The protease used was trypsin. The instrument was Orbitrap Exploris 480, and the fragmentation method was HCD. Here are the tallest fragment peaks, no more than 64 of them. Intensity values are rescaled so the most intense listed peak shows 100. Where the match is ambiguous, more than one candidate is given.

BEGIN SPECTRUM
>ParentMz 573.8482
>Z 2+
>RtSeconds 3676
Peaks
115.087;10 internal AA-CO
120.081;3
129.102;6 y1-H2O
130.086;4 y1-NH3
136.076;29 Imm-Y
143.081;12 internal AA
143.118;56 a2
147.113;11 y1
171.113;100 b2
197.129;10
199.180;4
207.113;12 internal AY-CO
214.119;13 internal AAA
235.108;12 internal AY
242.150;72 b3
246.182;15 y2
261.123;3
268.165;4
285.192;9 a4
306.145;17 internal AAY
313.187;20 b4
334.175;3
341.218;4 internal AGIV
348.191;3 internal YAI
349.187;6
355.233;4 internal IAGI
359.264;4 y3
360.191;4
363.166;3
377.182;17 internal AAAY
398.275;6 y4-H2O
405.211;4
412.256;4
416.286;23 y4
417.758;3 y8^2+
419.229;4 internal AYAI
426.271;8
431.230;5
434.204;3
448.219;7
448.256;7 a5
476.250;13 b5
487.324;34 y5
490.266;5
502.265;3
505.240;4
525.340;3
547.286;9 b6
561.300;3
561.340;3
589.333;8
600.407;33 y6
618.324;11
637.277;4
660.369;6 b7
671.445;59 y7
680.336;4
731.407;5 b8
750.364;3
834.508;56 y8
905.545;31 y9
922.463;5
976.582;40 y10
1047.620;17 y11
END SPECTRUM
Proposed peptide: VAAAYAIAGIVK (99%)
Modified residues: none | Cleavages seen: 11 of 11 | Neutral mass: 1145.682 Da | Stretches of unproven order: none